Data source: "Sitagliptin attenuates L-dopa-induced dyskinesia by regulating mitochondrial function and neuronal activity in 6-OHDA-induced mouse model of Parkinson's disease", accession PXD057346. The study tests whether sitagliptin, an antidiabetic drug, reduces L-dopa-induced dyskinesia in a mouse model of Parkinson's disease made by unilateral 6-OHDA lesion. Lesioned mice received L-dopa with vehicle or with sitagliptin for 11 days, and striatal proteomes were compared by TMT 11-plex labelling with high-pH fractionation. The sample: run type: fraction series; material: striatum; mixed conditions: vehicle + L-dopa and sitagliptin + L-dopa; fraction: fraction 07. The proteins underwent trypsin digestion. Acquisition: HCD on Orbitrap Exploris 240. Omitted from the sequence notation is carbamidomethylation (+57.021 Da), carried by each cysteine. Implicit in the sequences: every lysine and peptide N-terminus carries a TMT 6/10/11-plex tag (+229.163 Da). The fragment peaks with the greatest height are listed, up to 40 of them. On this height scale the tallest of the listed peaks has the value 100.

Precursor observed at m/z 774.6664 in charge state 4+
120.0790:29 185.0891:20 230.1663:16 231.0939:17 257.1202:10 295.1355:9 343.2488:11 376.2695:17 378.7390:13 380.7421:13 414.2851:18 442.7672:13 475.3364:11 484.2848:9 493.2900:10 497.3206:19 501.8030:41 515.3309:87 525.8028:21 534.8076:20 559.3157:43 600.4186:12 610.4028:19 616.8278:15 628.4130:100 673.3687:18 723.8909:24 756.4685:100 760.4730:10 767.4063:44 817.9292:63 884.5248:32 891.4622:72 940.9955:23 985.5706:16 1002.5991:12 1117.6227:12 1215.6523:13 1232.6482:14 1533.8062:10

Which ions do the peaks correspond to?
ion	m/z
y1 +K	376.2695
y2 +V	475.3364
y4 +ER	760.4730
y4(2+)	380.7421
y6 +LE	1002.5991
y6(2+)	501.8030
y7 +D	1117.6227
y7(2+)	559.3157
y8 +D	1232.6482
y8(2+)	616.8278
y9(2+) +L	673.3687
y10(2+) +T	723.8909
y11 +S	1533.8062
y11(2+)	767.4063
y12(2+) +T	817.9292
y13(2+) +F	891.4622
y14(2+) +V	940.9955
b1 +I	343.2488
b2 +A	414.2851
b3 +T	515.3309
b4 +I	628.4130
b5 +Q	756.4685
b6 +Q	884.5248
b7 +T	985.5706
b9 +TE	1215.6523
y6-17(2+)	493.2900
b3-18	497.3206
b4-18	610.4028
a4	600.4186
internal-TE	231.0939
internal-QQ	257.1202
imm(F)	120.0790
cleaved tag	230.1663

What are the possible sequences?
#1 IATIQQTTEVFTSTLDDLEERVK (0.99)

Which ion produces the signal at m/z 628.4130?
The peak at m/z 628.4130 comes from b4, that is, the first 4 residues (IATI), charge 1+.